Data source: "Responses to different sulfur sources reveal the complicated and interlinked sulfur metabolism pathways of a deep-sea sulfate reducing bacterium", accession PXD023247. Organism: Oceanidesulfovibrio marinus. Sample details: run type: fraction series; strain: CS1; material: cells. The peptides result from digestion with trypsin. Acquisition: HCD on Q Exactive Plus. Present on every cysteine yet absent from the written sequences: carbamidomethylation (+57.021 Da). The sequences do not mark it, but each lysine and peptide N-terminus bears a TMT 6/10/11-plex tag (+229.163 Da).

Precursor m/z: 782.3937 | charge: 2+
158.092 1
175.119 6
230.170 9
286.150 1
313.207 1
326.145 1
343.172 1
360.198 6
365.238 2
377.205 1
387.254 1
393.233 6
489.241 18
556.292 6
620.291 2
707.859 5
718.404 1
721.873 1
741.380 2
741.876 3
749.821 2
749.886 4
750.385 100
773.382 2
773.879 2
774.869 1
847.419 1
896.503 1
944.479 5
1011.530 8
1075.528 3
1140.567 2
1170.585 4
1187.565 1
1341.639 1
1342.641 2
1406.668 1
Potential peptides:
  M(ox)QDNILDEGQR: 90%
Calculated mass: 1562.7562 Da | Matched intensity: 82% | Bond coverage: 6 of 10 | From protein: DUF47 family protein (DQK91_16095, A0A6P1ZH52) | Species: Oceanidesulfovibrio marinus | Measured neutral mass: 1562.773 Da | Order not fixed by the main ion series: Q2-D3, N4-I5, L6-D7, G9-Q10
Assignments: {"y1-NH3": 158.092, "y1": 175.119, "intact tag": 230.170, "y2-NH3": 286.150, "y3-NH3": 343.172, "y3": 360.198, "b1": 377.205, "y4": 489.241, "b3-CH4SO": 556.292, "b3": 620.291, "p-CH4SO++": 750.385, "p-H2O++": 773.382, "p-H2O++ M+1": 773.879, "b5": 847.419, "b6-CH4SO": 896.503, "y8": 944.479, "b7-CH4SO": 1011.530, "b7": 1075.528, "b8-CH4SO": 1140.567, "y10": 1187.565}